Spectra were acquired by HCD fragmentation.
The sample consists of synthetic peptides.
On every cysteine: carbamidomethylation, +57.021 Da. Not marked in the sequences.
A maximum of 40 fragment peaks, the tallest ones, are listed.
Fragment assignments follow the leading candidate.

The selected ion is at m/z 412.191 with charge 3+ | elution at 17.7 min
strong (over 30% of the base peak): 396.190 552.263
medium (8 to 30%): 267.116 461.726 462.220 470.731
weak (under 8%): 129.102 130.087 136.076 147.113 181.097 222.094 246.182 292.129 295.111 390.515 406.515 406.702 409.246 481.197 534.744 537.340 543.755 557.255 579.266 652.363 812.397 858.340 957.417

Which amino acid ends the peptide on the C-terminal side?
Lysine, written K.

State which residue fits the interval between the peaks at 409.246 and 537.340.
Taking the difference yields 128.094, in agreement with lysine (K), residue mass 128.095.

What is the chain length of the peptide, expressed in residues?
Residue count: 9.

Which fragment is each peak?
y1-H2O at 129.102 | y1-NH3 at 130.087 | immonium Y at 136.076 | y1 at 147.113 | y2 at 246.182 | a2 at 267.116 | int. YQ at 292.129 | b2 at 295.111 | parent-NH3+++ at 406.515 | y6++ at 406.702 | y3 at 409.246 | y7-H2O++ at 461.726 | y7-NH3++ at 462.220 | y7++ at 470.731 | y4 at 537.340 | y8-NH3++ at 543.755 | y8++ at 552.263 | y5 at 652.363 | y6 at 812.397

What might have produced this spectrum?
MYQCDKYVK (prob. 99%)

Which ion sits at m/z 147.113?
The ion y1 gives the peak at m/z 147.113; it corresponds to the last residue (K), charge 1+.